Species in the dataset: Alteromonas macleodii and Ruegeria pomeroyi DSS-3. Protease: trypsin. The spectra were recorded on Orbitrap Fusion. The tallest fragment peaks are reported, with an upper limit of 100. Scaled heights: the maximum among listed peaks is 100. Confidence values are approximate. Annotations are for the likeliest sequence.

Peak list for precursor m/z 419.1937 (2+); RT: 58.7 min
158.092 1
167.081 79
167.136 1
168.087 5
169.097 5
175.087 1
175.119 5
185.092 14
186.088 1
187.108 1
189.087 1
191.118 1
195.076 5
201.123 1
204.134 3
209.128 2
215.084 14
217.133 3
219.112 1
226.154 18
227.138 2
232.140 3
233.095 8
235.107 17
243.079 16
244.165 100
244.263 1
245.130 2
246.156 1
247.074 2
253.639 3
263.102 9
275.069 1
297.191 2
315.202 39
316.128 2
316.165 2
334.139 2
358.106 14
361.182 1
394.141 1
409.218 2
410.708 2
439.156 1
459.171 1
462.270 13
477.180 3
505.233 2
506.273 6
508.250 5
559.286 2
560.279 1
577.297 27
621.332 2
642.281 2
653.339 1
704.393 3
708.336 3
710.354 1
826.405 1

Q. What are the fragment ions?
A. internal AP at 169.10; internal FA-CO at 191.12; internal FA at 219.11; y_2-H2O at 226.15; y_2-NH3 at 227.14; a_2 at 233.10; internal DF-CO at 235.11; b_2-H2O at 243.08; y_2 at 244.17; internal MD at 247.07; internal DF at 263.10; y_3-H2O at 297.19; y_3 at 315.20; internal FAP at 316.17; internal DFA at 334.14; b_3-H2O at 358.11; internal MDF at 394.14; y_4 at 462.27; y_5-H2O at 559.29; y_5 at 577.30; y_6 at 708.34

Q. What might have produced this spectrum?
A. EMDFAPK
Match probability: 99%